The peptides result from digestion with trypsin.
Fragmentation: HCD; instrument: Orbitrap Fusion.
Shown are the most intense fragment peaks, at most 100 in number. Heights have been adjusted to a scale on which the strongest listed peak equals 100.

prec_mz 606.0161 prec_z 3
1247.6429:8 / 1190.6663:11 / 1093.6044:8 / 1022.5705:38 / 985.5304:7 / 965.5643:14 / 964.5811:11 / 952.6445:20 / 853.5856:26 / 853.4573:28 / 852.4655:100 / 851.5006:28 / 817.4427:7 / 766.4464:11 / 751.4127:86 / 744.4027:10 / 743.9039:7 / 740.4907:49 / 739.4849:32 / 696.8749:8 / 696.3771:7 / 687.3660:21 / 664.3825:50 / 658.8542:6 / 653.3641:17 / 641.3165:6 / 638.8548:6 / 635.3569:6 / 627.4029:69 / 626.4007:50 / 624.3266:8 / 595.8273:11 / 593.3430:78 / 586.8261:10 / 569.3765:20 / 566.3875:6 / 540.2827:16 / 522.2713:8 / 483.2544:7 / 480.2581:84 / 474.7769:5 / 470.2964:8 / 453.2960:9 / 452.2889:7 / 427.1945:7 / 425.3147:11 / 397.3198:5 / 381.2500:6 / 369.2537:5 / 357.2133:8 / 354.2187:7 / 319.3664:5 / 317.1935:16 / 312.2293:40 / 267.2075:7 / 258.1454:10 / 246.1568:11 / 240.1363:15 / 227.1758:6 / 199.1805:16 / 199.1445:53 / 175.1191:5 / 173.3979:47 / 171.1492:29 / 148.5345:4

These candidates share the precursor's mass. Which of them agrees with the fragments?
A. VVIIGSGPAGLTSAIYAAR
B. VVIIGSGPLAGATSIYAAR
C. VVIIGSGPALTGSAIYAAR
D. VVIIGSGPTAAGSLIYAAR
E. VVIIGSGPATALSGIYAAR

A, namely VVIIGSGPAGLTSAIYAAR.

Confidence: 99%
Ions assigned: [(171.1492, "a_2"), (175.1191, "y_1"), (199.1445, "b_2"), (199.1805, "internal II-CO"), (227.1758, "internal II"), (240.1363, "internal IGS-H2O"), (246.1568, "y_2"), (258.1454, "internal IGS"), (312.2293, "b_3"), (317.1935, "y_3"), (397.3198, "a_4"), (425.3147, "b_4"), (480.2581, "y_4"), (569.3765, "b_6"), (586.8261, "y_12-H2O^2"), (593.3430, "y_5"), (595.8273, "y_12^2"), (658.8542, "y_14-H2O^2"), (664.3825, "y_6"), (687.3660, "y_15-H2O^2"), (696.3771, "y_15^2"), (696.8749, "y_15^2 13C"), (743.9039, "y_16-H2O^2"), (744.4027, "y_16-NH3^2"), (751.4127, "y_7"), (851.5006, "b_10"), (852.4655, "y_8"), (964.5811, "b_11"), (1022.5705, "y_10"), (1093.6044, "y_11"), (1190.6663, "y_12")]